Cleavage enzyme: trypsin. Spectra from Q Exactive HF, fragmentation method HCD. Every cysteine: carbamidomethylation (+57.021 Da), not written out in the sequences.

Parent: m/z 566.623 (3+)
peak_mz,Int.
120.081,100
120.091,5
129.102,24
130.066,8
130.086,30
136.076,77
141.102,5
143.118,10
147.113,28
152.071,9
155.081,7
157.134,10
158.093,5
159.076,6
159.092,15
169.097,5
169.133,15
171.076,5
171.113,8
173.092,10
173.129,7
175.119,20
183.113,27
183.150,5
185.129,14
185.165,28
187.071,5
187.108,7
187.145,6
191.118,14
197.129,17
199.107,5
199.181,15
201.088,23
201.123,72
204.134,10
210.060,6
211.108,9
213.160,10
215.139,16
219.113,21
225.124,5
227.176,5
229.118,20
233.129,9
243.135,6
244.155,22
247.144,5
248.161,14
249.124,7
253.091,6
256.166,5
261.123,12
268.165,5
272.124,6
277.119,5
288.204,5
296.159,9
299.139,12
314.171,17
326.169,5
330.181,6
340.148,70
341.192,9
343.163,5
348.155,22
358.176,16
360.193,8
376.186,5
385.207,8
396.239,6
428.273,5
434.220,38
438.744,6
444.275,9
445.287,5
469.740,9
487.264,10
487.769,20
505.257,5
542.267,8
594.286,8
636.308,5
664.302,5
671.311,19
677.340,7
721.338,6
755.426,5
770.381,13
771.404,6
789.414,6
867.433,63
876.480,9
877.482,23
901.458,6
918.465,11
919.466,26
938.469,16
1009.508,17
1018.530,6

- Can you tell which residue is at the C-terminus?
  Residue: lysine (K).

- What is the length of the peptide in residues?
  It contains 16 residues.

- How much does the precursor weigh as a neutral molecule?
  The neutral mass is 1696.847 Da, from (m/z − 1.00728) × 3.

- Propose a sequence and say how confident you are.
  EVFAEIAAPVENSHGK
Probability: 0.99
Alternative assignments: none found

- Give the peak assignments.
  y1+ 147.113, y2+ 204.134, y3+ 341.192, y5+ 542.267, y6+ 671.311, y7+ 770.381, y8+ 867.433, y8++ 434.220, y9+ 938.469, y9++ 469.740, y10+ 1009.508, y10++ 505.257, b2+ 229.118, b3+ 376.186, y1-H2O+ 129.102, y1-NH3+ 130.086, y2-NH3+ 187.108, b2-H2O+ 211.108, b3-H2O+ 358.176, a2+ 201.123, IAA internal 256.166, APV internal 268.165, AEI-H2O internal 296.159, AEI internal 314.171, PVE internal 326.169, VEN internal 343.163, FAE internal 348.155, AEIA internal 385.207, PVENSH internal 664.302, imm(F) 120.081

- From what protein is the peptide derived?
  L-lactate dehydrogenase (ldh-1, Q27888, Caenorhabditis elegans), residues 7 to 22.

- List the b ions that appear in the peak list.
  b2 and b3.